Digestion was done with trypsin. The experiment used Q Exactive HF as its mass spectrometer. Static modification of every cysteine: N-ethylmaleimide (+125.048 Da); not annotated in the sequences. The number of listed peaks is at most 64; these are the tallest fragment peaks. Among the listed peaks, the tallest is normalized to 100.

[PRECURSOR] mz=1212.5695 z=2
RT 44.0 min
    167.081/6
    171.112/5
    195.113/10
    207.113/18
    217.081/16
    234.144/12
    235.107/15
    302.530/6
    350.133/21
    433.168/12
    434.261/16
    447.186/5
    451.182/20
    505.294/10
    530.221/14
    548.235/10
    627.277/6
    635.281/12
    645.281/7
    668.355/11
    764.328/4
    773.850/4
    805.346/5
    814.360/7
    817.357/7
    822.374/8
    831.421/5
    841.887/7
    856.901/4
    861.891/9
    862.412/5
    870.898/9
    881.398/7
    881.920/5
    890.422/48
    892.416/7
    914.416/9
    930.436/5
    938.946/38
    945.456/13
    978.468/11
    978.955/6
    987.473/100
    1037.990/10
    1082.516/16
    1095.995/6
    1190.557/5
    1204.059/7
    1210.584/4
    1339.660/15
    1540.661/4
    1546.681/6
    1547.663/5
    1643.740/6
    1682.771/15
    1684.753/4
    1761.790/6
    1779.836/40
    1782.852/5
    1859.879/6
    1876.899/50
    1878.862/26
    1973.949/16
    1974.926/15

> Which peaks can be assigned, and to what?
234.144: y_2, 434.261: y_4, 505.294: y_5, 668.355: y_6, 831.421: y_7, 945.456: y_8, 1082.516: y_9, 1339.660: y_11, 1682.771: y_14, 841.887: y_14(2+), 1779.836: y_15, 890.422: y_15(2+), 1876.899: y_16, 938.946: y_16(2+), 1973.949: y_17, 987.473: y_17(2+), 1037.990: y_18(2+), 235.107: b_2, 350.133: b_3, 451.182: b_4, 548.235: b_5, 645.281: b_6, 1095.995: b_19(2+), 881.920: y_15-NH3(2+), 1859.879: y_16-NH3, 930.436: y_16-NH3(2+), 978.468: y_17-H2O(2+), 978.955: y_17-NH3(2+), 433.168: b_4-H2O, 530.221: b_5-H2O, 627.277: b_6-H2O, 207.113: a_2, 1204.059: p-NH3(2+), 195.113: internal-PP, 217.081: internal-DT, 635.281: internal-PPPPMD

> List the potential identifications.
#1 SFDTPPPPMDEKHNYYASISK (confidence 90%)